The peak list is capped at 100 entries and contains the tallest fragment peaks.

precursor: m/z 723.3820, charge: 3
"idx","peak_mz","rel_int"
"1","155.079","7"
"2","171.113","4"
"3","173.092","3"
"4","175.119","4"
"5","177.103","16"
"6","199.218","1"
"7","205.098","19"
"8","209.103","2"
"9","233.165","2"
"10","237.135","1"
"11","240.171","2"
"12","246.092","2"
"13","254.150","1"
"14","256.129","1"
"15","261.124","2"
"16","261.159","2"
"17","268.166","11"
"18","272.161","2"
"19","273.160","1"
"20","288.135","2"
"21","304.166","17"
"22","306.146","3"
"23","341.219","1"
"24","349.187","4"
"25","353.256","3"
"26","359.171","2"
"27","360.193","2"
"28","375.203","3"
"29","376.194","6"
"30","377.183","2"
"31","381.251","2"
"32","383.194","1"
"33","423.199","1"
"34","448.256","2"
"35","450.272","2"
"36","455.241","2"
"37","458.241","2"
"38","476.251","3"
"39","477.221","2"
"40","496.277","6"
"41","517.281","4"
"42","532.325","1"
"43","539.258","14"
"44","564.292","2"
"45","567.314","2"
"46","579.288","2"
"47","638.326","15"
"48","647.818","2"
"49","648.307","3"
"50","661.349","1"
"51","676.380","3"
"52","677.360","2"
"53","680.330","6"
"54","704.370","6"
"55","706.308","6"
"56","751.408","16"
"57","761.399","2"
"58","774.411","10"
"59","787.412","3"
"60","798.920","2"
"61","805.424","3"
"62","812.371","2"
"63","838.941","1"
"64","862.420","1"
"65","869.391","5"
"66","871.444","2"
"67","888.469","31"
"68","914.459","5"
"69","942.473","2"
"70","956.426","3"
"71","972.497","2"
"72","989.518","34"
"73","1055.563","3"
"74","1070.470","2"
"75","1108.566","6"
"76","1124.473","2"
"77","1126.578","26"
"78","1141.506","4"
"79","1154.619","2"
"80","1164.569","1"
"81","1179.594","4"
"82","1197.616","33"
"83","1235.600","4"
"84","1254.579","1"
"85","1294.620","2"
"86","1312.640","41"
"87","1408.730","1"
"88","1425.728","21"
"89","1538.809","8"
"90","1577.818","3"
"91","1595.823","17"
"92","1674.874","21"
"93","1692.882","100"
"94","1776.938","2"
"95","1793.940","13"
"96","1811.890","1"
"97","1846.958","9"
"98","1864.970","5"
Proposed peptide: GFVATPGLIDAHTHLVYGGSR 0.99
Chemical formula: C98H150N28O28
Calculated mass: 2167.1174 Da
Cleavages seen: 18 of 20
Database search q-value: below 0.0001
Protein: Imidazolonepropionase (hutI, A0A0B7H2H9)
Protein positions: 70-90
Precursor neutral mass: 2167.124 Da
Labelled peaks: y1 = 175.119 | y4 = 376.194 | y5 = 539.258 | y6 = 638.326 | y7 = 751.408 | y8 = 888.469 | y9 = 989.518 | y10 = 1126.578 | y11 = 1197.616 | y12 = 1312.640 | y13 = 1425.728 | y14 = 1538.809 | y15 = 1595.823 | y16 = 1692.882 | y17 = 1793.940 | y18 = 1864.970 | y20+++ = 704.370 | b2 = 205.098 | b3 = 304.166 | b4 = 375.203 | b5 = 476.251 | y4-NH3 = 359.171 | y5-H2O++ = 261.124 | y8-NH3 = 871.444 | y9-NH3 = 972.497 | y10-H2O = 1108.566 | y12-H2O = 1294.620 | y12-H2O++ = 647.818 | y12-NH3++ = 648.307 | y14-NH3++ = 761.399 | y15-H2O = 1577.818 | y16-H2O = 1674.874 | y18-H2O = 1846.958 | b5-H2O = 458.241 | a2 = 177.103 | a5 = 448.256 | int VA = 171.113 | int AT = 173.092 | int AH = 209.103 | int VAT-H2O = 254.150 | int TPG = 256.129 | int PGL = 268.166 | int VAT = 272.161 | int VYGG = 377.183 | int PGLI = 381.251 | int PGLID = 496.277 | int PGLIDA = 567.314

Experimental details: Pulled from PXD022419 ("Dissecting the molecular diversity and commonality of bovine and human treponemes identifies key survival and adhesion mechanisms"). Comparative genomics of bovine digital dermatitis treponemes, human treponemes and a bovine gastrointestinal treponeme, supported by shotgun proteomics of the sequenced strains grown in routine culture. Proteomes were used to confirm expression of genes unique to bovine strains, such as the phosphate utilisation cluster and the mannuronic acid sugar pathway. Sample details: organism: Treponema phagedenis; material: cell pellet. Proteolysis was carried out with trypsin. The mass spectrometer was Q Exactive.